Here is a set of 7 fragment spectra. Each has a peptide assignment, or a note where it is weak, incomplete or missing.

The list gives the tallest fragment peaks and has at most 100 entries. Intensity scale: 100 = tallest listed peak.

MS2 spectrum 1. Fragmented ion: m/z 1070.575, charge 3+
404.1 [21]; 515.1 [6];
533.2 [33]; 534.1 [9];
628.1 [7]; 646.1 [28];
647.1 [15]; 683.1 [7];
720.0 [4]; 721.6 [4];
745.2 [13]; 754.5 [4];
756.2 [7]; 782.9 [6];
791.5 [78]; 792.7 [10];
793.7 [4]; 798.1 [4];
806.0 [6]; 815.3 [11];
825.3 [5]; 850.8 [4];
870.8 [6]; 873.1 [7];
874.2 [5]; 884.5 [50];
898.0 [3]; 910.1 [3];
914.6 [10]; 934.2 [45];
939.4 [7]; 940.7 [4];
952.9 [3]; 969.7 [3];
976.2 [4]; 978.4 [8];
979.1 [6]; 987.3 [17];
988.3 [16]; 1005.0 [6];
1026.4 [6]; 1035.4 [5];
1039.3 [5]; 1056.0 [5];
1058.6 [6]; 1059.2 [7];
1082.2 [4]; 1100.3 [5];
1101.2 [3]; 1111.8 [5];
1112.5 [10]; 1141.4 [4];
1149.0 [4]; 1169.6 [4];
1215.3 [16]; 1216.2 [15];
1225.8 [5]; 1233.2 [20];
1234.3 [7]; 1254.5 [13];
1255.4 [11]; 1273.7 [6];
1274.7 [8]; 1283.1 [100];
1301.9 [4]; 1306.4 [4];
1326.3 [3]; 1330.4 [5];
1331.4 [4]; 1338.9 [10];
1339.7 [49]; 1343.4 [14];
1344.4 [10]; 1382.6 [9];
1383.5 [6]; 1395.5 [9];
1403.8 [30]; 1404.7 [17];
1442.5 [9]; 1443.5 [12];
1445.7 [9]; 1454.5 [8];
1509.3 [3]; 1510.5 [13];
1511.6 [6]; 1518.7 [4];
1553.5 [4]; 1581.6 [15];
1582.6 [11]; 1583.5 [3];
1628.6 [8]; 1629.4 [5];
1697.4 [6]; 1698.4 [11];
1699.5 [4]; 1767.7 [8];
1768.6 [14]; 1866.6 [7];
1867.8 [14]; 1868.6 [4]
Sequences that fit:
1. [TMT6plex]-VILQAANSDIQQAWVQDINQVLETQR (prob. 99%)
Bonds covered: 20 of 25 | Measured neutral mass: 3208.703 Da | Stretches of unproven order: V1-Q4, T24-R26
Assignments: 1283.1 [b(21)^2+], 791.5 [b(13)^2+], 884.5 [b(14)^2+], 934.2 [b(15)^2+], 533.2 [y(4)], 1403.8 [b(23)^2+], 646.1 [y(5)], 404.1 [y(3)], 1233.2 [b(20)^2+], 987.3 [y(8)], 1215.3 [y(10)], 1216.2 [y(10) iso1], 1581.6 [b(13)], 647.1 [y(5) iso1], 1343.4 [y(11)], 1254.5 [b(10)], 1510.5 [b(12)], 745.2 [y(6)], 815.3 [y(13)^2+], 1582.6 [b(13) iso1], 1255.4 [b(10) iso1], 1344.4 [y(11) iso1], 1338.9 [b(22)^2+], 1112.5 [b(18)^2+], 914.6 [y(15)^2+], 1442.5 [y(12)], 1382.6 [b(11)], 534.1 [y(4) iso1], 1767.7 [b(14)], 1628.6 [y(13)], 978.4 [y(16)^2+], 873.1 [y(7)], 939.4 [b(7)], 683.1 [b(4)], 628.1 [y(5)-H2O], 515.1 [y(4)-H2O], 1511.6 [b(12) iso1], 1026.4 [b(8)], 1383.5 [b(11) iso1], 1100.3 [y(9)], 825.3 [b(6)], 1629.4 [y(13) iso1], 721.6 [y(12)^2+], 1141.4 [b(9)], 754.5 [b(5)], 1101.2 [y(9) iso1]

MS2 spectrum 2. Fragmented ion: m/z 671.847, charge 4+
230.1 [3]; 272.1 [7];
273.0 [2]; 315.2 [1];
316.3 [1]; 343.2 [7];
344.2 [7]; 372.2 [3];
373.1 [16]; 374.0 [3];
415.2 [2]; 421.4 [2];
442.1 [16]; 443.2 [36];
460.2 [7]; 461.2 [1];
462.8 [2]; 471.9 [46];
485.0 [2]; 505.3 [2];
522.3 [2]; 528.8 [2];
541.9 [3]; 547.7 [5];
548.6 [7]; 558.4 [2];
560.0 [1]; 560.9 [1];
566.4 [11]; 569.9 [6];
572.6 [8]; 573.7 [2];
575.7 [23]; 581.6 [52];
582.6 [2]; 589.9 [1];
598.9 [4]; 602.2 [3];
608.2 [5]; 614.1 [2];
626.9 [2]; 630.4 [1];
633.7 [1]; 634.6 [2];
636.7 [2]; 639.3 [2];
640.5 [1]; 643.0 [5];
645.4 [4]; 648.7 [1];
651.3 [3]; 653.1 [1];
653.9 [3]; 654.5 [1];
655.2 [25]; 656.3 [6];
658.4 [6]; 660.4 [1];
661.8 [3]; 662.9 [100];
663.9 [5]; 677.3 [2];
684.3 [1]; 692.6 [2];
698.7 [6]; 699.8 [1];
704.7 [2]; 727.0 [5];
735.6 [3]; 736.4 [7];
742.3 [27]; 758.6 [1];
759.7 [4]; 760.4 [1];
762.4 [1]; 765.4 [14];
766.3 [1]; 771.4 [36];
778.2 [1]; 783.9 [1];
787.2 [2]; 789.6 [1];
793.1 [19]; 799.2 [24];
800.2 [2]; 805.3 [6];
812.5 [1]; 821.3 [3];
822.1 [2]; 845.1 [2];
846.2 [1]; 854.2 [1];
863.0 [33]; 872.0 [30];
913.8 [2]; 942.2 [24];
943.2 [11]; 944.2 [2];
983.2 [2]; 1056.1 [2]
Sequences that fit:
1. [TMT6plex]-SK[TMT6plex]S[Phospho]PASTSSVNGTPGSQLSTPR (prob. 75%)
2. [TMT6plex]-S[Phospho]K[TMT6plex]SPASTSSVNGTPGSQLSTPR (prob. 15%)
Measured neutral mass: 2683.359 Da
Assignments for the first candidate: 471.9 [y(9)^2+], 443.2 [y(4)-NH3], 863.0 [b(13)-H2O^2+], 872.0 [b(13)^2+], 942.2 [y(9)], 793.1 [b(11)^2+], 373.1 [y(3)], 442.1 [y(4)-H2O], 943.2 [y(9) iso1], 272.1 [y(2)], 460.2 [y(4)], 374.0 [y(3) iso1], 372.2 [b(3)-H3PO4^2+], 461.2 [y(4) iso1]

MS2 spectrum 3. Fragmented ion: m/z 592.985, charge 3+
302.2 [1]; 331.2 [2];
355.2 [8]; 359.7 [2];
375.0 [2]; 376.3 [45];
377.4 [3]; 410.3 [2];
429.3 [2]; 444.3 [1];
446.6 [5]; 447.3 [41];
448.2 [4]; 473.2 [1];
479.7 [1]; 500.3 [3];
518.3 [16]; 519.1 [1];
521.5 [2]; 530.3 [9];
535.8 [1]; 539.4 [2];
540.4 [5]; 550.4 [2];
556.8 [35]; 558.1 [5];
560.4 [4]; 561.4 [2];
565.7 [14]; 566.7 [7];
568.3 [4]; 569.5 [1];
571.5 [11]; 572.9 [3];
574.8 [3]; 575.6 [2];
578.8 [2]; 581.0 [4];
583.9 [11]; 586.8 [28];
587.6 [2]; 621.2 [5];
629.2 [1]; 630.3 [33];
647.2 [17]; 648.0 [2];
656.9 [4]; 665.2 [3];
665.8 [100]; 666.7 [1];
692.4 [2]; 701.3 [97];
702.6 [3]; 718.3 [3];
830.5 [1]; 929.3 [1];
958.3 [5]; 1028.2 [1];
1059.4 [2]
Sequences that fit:
1. [TMT6plex]-TPGDTEGATAEAAK[TMT6plex] (prob. 99%)
Bonds covered: 7 of 13 | Measured neutral mass: 1775.933 Da | Stretches of unproven order: P2-A8
Assignments: 665.8 [b(12)^2+], 701.3 [b(5) or b(13)^2+], 376.3 [y(1)], 447.3 [y(2)], 556.8 [b(10)-H2O^2+], 630.3 [b(11)^2+], 586.8 [parent-H2O^3+], 647.2 [y(11)^2+ or y(4)], 518.3 [y(3)], 565.7 [b(10)^2+], 621.2 [b(11)-H2O^2+], 958.3 [b(8)], 656.9 [b(12)-H2O^2+], 448.2 [y(2) iso1], 500.3 [y(3)-H2O], 718.3 [y(5)], 377.4 [y(1) iso1], 429.3 [y(2)-H2O], 331.2 [b(1)], 359.7 [y(5)^2+], 1059.4 [b(9)]

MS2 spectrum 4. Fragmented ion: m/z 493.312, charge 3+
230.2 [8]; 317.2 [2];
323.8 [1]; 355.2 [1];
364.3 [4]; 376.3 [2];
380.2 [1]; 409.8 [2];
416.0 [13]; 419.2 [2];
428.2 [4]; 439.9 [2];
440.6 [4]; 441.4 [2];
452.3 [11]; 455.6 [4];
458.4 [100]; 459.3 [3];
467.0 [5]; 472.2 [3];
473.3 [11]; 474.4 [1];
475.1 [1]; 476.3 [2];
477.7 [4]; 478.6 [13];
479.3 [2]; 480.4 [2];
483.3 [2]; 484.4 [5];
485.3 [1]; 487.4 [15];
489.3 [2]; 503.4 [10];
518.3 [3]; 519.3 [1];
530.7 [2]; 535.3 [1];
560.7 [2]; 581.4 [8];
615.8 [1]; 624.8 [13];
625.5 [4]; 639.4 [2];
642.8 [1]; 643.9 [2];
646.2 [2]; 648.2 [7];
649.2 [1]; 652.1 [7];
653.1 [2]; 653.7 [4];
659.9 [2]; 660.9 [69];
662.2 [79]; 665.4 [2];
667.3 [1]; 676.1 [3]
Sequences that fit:
1. [TMT6plex]-STTEK[TMT6plex]PK[TMT6plex] (prob. 90%)
Bonds covered: 4 of 6 | Measured neutral mass: 1476.914 Da | Stretches of unproven order: T2-E4
Assignments: 487.4 [parent-H2O^3+], 416.0 [y(3)^2+], 473.3 [y(2)], 503.4 [b(5)^2+], 581.4 [y(6)^2+], 648.2 [b(4)], 376.3 [y(1)], 649.2 [b(4) iso1], 474.4 [y(2) iso1]

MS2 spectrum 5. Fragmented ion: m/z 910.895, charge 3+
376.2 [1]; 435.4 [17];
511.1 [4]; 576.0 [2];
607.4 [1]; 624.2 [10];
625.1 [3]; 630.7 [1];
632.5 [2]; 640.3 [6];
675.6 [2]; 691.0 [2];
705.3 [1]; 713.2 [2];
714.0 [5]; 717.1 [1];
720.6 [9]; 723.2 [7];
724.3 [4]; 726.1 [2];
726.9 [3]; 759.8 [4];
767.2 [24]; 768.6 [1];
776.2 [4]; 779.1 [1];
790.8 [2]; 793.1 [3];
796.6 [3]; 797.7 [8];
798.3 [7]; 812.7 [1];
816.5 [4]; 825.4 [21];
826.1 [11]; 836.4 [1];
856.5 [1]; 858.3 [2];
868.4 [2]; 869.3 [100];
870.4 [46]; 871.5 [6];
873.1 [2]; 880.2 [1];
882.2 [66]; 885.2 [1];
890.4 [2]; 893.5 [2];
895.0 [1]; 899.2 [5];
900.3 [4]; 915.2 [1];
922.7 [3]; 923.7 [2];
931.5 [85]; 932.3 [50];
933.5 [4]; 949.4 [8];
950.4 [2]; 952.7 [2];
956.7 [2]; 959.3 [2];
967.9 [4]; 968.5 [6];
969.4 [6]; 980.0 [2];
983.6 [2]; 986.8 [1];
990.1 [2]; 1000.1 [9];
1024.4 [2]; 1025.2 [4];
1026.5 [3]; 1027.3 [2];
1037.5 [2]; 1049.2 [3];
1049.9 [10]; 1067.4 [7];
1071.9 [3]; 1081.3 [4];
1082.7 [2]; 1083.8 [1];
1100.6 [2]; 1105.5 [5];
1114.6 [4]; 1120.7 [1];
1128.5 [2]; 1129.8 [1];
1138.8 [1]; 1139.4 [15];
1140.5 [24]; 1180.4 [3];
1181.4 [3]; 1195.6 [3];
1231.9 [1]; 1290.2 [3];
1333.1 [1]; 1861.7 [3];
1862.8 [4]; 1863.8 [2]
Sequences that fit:
1. [TMT6plex]-LQWQLQIPGGTVVLVPPVLSK[TMT6plex] (prob. 99%)
Bonds covered: 6 of 20 | Measured neutral mass: 2729.663 Da | Stretches of unproven order: L1-Q6, P8-G10, T11-V13, P16-K21
Assignments: 869.3 [y(6)], 931.5 [b(15)^2+], 882.2 [b(14)^2+], 870.4 [y(6) iso1], 767.2 [b(4)-H2O or b(12)-H2O^2+], 825.4 [b(13)^2+], 435.4 [y(6)^2+], 1139.4 [b(7)], 968.5 [y(7)], 816.5 [b(13)-H2O^2+], 1081.3 [y(8)], 796.6 [y(14)^2+], 1026.5 [b(6)], 691.0 [y(11)^2+]

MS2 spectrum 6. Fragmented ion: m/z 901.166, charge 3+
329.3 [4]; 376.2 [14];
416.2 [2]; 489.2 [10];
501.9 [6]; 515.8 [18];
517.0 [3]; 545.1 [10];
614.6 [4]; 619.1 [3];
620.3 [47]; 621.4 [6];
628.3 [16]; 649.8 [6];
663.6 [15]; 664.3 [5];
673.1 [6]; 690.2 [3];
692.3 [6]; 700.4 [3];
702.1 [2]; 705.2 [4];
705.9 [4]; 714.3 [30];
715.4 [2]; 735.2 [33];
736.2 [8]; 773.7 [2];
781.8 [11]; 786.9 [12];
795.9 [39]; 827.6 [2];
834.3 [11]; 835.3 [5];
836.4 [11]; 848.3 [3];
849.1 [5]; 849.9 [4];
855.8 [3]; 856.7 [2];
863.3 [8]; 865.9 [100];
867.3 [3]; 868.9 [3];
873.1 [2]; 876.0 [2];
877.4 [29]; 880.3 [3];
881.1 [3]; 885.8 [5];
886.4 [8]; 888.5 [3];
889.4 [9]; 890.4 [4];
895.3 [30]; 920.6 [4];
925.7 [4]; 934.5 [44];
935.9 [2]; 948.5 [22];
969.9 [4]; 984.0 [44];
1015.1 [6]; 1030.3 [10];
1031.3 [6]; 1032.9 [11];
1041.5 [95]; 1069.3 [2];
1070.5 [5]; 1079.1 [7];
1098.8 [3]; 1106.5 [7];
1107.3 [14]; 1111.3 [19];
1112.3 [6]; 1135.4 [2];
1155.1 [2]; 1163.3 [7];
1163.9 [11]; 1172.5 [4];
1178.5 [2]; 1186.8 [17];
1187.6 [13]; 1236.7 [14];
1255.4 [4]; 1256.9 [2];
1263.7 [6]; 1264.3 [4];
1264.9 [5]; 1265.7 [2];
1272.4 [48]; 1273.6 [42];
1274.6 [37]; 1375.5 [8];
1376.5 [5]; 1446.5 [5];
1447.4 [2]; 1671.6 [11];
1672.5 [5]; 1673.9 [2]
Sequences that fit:
1. [TMT6plex]-VSEQK[TMT6plex]PQATYYNVDMLK[TMT6plex] (prob. 99%)
Bonds covered: 15 of 16 | Measured neutral mass: 2700.476 Da | Stretches of unproven order: P6-Q7
Assignments: 1041.5 [b(14)^2+], 620.3 [y(3)], 934.5 [b(12)^2+], 984.0 [b(13)^2+], 795.9 [b(10)^2+], 735.2 [y(4)], 714.3 [b(9)^2+], 895.3 [parent-H2O^3+], 877.4 [b(11)^2+], 948.5 [y(6)], 1111.3 [y(7)], 515.8 [b(5)^2+], 1186.8 [y(16)^2+], 628.3 [b(7)^2+], 663.6 [b(8)^2+], 376.2 [y(1)], 1107.3 [b(15)^2+], 786.9 [b(10)-H2O^2+], 836.4 [y(12)^2+], 1671.6 [y(12)], 834.3 [y(5)], 1032.9 [b(14)-NH3^2+ or b(14)-H2O^2+], 1163.9 [b(16)^2+], 1030.3 [b(5)], 489.2 [y(2)], 545.1 [b(3)], 1375.5 [y(9)], 736.2 [y(4) iso1], 1079.1 [y(14)^2+], 621.4 [y(3) iso1], 1015.1 [y(13)^2+], 673.1 [b(4)], 1031.3 [b(5) iso1], 1112.3 [y(7) iso1], 1672.5 [y(12) iso1], 1376.5 [y(9) iso1], 835.3 [y(5) iso1], 1446.5 [y(10)], 329.3 [b(1)], 416.2 [b(2)], 1447.4 [y(10) iso1]

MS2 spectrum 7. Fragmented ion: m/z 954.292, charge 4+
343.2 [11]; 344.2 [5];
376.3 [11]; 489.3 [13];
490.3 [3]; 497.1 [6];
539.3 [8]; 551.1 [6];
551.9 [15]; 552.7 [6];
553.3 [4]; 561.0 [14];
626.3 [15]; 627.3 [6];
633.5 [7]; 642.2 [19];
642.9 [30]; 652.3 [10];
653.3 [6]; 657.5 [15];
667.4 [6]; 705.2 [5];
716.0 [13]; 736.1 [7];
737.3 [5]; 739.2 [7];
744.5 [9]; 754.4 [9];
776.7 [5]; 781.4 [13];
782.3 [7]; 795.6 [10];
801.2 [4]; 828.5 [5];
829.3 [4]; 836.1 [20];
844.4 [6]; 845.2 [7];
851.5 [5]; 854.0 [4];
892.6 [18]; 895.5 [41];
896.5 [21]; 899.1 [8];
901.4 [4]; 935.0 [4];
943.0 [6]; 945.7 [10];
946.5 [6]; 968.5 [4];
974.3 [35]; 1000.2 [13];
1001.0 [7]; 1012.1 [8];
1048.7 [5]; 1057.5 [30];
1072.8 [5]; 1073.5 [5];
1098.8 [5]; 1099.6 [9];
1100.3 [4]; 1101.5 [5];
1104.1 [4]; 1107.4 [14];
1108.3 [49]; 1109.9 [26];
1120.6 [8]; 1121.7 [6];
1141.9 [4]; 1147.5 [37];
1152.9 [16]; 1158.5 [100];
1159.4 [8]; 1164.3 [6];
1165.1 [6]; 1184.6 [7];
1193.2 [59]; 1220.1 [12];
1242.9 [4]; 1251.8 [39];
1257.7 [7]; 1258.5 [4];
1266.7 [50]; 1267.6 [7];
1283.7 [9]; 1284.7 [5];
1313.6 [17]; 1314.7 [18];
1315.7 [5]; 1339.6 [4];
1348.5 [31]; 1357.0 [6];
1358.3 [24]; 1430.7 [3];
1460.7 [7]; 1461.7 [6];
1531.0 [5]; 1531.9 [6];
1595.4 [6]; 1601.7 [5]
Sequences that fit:
1. [TMT6plex]-IPVIENPQYFGITNSQLK[TMT6plex]PDTFVQHIK[TMT6plex] (prob. 99%)
Bonds covered: 20 of 26 | Measured neutral mass: 3813.139 Da | Stretches of unproven order: P2-V3, P7-Q8, S15-Q16, P19-D20, T21-V23
Assignments: 1193.2 [y(17)^2+], 1266.7 [y(18)^2+ or b(9)-NH3], 895.5 [b(6)], 974.3 [y(21)^3+ or b(7)-H2O], 1057.5 [y(14)^2+], 896.5 [b(6) iso1], 836.1 [y(10)^2+], 892.6 [y(11)^2+], 1313.6 [y(9)], 626.3 [y(3)], 657.5 [y(9)^2+], 1107.4 [y(15)^2+], 561.0 [b(8)^2+], 781.4 [b(5)], 489.3 [y(2)], 716.0 [b(10)^2+], 1000.2 [y(13)^2+], 343.2 [b(1)], 376.3 [y(1)], 652.3 [b(4)], 795.6 [y(17)^3+], 744.5 [b(11)^2+], 754.4 [y(4)], 1283.7 [b(9)], 899.1 [y(19)^3+], 1120.6 [b(8)], 539.3 [b(3)], 782.3 [b(5) iso1], 1164.3 [y(16)^2+], 1121.7 [b(8) iso1], 627.3 [y(3) iso1], 1284.7 [b(9) iso1], 851.5 [b(13)^2+], 1531.0 [b(23)^2+], 1101.5 [y(7)], 490.3 [y(2) iso1], 1430.7 [b(10)]

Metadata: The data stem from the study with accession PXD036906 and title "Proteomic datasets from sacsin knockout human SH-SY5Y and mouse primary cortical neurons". Organism: Mus musculus. For digestion, trypsin was used. Fragmentation technique: CID. Fragment tolerance: 0.5 m/z.